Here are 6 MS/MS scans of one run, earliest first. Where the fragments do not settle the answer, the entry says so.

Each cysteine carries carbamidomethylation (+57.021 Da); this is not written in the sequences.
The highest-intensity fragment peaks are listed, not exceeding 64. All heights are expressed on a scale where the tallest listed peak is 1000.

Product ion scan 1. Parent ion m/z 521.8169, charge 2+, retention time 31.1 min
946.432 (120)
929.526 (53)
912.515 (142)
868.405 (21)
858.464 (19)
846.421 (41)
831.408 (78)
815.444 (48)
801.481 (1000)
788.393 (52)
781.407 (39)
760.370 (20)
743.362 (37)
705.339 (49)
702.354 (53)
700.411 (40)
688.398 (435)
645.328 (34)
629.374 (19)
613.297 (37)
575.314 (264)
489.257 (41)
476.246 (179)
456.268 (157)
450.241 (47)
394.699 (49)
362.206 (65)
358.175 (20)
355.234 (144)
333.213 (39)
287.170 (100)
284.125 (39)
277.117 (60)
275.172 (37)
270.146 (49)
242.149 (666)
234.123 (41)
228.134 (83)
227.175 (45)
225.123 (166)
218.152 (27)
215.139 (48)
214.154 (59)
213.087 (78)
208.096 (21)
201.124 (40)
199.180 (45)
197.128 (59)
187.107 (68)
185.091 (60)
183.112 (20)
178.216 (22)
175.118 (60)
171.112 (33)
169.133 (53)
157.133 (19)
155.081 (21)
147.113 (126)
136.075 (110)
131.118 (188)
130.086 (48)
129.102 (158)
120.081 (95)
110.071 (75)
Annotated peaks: none
Best match: unidentified

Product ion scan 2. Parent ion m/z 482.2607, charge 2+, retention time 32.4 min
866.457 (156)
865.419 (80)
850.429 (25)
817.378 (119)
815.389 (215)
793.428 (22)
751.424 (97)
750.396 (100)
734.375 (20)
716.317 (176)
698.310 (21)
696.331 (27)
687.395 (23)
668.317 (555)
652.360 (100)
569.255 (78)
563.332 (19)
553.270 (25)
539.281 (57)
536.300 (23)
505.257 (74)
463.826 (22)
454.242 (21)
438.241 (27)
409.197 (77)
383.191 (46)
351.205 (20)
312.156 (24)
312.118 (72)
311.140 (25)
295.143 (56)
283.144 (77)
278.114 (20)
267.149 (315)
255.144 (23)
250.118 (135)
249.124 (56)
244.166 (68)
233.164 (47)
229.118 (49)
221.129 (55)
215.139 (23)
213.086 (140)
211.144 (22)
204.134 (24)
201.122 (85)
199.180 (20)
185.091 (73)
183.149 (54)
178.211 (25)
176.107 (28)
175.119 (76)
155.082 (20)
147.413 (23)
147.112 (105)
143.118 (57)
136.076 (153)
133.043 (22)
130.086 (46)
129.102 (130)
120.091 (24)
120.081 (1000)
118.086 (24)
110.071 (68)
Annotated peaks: none
Best match: no reliable match

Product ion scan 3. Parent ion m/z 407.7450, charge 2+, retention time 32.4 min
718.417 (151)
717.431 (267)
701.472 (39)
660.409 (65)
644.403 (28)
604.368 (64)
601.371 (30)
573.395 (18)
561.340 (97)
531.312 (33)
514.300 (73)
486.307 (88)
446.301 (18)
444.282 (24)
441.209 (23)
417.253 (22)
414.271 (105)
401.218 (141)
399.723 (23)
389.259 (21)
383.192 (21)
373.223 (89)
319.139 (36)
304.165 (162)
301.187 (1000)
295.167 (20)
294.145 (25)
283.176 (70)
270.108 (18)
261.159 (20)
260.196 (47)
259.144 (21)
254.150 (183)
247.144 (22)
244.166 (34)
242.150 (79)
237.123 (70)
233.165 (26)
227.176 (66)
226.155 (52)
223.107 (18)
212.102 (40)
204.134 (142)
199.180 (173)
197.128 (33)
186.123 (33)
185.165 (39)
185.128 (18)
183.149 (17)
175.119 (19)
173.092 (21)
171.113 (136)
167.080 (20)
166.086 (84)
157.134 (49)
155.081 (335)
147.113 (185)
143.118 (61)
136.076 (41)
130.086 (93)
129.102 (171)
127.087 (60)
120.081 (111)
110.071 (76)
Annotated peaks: none
Best match: unassigned

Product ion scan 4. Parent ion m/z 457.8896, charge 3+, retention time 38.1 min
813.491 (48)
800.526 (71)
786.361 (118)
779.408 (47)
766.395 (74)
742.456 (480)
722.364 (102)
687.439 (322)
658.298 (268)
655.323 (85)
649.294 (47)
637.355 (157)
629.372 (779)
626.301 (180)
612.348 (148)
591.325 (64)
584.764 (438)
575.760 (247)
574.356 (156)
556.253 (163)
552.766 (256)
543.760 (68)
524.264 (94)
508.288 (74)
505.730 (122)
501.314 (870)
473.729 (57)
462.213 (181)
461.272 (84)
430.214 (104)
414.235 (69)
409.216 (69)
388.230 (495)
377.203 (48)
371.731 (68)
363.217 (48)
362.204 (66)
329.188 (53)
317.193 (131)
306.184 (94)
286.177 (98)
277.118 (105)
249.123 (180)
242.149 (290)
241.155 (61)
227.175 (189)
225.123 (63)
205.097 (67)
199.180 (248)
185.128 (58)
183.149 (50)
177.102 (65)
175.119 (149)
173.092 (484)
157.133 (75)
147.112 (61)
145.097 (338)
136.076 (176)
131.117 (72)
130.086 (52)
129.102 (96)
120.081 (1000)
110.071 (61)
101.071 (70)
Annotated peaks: none
Best match: no peptide assigned

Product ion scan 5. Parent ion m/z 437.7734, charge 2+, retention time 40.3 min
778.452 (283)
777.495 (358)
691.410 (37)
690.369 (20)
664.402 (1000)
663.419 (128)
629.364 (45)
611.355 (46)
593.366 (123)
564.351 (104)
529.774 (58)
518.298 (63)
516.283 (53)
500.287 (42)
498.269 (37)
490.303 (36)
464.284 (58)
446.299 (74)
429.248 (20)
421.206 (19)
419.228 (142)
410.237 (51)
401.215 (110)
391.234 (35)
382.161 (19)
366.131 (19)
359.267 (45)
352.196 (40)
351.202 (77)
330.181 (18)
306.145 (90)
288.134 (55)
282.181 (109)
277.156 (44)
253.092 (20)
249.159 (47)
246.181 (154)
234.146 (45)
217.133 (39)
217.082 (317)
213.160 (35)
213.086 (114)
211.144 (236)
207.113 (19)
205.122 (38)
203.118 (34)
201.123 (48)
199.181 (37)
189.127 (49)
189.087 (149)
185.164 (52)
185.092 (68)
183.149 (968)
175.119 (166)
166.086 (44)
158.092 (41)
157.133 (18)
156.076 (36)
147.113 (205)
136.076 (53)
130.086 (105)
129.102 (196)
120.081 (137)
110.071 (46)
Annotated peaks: none
Best match: no peptide assigned

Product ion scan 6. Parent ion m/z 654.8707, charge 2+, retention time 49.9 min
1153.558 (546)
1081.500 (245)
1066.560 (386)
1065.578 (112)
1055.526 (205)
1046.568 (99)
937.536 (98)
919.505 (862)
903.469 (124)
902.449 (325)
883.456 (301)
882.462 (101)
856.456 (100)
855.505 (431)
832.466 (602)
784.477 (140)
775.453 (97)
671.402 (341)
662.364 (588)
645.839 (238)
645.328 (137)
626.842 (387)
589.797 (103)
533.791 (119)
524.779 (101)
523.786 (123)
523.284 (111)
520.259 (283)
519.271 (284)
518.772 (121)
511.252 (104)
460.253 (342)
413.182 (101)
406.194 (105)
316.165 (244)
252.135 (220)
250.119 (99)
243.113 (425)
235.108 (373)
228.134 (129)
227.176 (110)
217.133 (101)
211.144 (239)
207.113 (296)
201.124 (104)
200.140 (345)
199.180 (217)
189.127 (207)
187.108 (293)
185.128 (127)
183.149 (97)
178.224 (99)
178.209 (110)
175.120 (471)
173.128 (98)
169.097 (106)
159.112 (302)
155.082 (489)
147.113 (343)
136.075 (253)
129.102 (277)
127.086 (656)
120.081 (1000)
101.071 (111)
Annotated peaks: none
Best match: unassigned

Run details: Synthetic tryptic peptide pools, 1 h LC gradient, Orbitrap Fusion Lumos, DDA with HCD, ion trap CID, ETD fragmentation methods. Fragmentation: HCD. Source: synthetic peptides.